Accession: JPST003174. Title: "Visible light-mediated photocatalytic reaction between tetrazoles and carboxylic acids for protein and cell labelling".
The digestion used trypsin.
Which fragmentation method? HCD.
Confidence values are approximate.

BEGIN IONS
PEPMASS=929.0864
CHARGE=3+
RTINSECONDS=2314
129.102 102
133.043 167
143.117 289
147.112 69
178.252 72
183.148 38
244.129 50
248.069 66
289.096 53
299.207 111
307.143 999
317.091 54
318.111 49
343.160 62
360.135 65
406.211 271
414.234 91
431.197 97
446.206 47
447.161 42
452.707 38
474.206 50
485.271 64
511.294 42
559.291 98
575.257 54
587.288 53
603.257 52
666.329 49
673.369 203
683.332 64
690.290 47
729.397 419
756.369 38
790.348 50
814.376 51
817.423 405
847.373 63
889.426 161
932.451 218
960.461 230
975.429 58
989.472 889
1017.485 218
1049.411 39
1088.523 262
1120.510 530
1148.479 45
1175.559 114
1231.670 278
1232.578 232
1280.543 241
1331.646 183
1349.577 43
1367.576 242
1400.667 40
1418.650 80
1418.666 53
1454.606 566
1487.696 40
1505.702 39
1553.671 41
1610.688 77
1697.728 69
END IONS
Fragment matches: {"129.102": "y1-H2O", "133.043": "immonium C(cam)", "147.112": "y1", "244.129": "internal-SGV", "248.069": "internal-SC(cam)", "289.096": "internal-C(cam)AG", "299.207": "b2", "307.143": "y2", "318.111": "internal-DAM", "360.135": "internal-C(cam)AGA", "406.211": "y3", "414.234": "b3", "431.197": "internal-DAMI", "485.271": "b4", "666.329": "b13²⁺", "673.369": "y6", "729.397": "b6", "817.423": "y8", "889.426": "b7", "932.451": "y9", "960.461": "b8", "989.472": "y10", "1017.485": "b9", "1088.523": "b10", "1120.510": "y11", "1175.559": "b11", "1232.578": "b12", "1280.543": "y12", "1331.646": "b13", "1367.576": "y13", "1400.667": "b14-H2O", "1418.666": "b14", "1454.606": "y14", "1487.696": "b15-H2O", "1505.702": "b15", "1553.671": "y15", "1610.688": "y16", "1697.728": "y17"}
What it could be:
* IK(cam)DAMIC(cam)AGASGVSSC(cam)MGDSGGPLVC(cam)K: tentative
* (cam)-IKDAMIC(cam)AGASGVSSC(cam)MGDSGGPLVC(cam)K: speculative
Observed mass: 2784.237 Da